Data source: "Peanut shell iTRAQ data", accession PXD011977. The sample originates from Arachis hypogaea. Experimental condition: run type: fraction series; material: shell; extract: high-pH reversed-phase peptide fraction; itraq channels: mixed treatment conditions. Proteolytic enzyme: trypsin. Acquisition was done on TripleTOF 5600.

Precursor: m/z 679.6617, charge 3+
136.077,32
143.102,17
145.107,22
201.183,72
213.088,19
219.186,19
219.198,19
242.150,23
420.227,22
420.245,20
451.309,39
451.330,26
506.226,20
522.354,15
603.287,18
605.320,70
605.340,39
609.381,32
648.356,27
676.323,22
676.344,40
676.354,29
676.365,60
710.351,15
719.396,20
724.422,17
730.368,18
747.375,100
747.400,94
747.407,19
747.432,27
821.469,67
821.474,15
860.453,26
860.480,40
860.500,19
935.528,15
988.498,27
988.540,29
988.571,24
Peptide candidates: {"[iTRAQ8plex]-SGC[Carbamidomethyl]TYPEK[iTRAQ8plex]PDFQ": "possible"}
Matched peaks:
* 136.08 = Imm-Y
* 506.23 = y4
* 710.35 = b4
Likely co-fragmented peptide: [iTRAQ8plex]-DANAALQINPDSAK[iTRAQ8plex] (3+), giving y2 522.35, b3 605.32, b4 676.35, y5 821.47, b6 860.48, b7 988.54